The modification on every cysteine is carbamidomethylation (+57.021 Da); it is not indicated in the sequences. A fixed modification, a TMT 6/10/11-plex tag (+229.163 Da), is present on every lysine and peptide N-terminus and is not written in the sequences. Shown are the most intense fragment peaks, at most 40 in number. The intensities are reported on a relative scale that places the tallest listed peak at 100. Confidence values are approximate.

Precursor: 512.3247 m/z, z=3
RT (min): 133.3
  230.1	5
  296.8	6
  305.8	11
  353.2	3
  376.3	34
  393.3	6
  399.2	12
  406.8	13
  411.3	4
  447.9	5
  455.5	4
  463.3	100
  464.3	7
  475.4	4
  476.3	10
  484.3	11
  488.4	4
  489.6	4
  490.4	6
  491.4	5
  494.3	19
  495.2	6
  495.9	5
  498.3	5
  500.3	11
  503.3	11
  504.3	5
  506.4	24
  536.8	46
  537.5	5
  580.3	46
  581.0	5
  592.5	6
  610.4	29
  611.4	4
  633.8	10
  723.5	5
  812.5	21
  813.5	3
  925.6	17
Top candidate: QVLLEIFSK
Estimated confidence: 99%
Lower-ranked matches: nothing close
PTMs: only the fixed ones
Elemental formula: C67[13C]8H125N13[15N]2O18
Matched intensity: 69%
Bonds covered: 4 of 8
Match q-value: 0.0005
Source protein: DNA-directed RNA polymerase III subunit RPC5 (POLR3E, Q9NVU0)
Neutral mass: 1533.952 Da
Residues the ladder does not order: Q1-E5
Fragment assignments:
305.8: y3++
353.2: y4-H2O++
376.3: y1
406.8: b5++
463.3: y2
464.3: y2 13C
506.4: p-H2O+++
536.8: b7++
580.3: b8++
592.5: y3-H2O
610.4: y3
611.4: y3 13C
723.5: y4
812.5: b5
813.5: b5 13C
925.6: b6

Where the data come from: The sample under study is from Homo sapiens. Recorded for this sample: fraction: 17. The protease here was trypsin. Instrument used: Orbitrap Fusion Lumos. Fragmentation used: CID. Fragment m/z values are accurate only to about 0.5.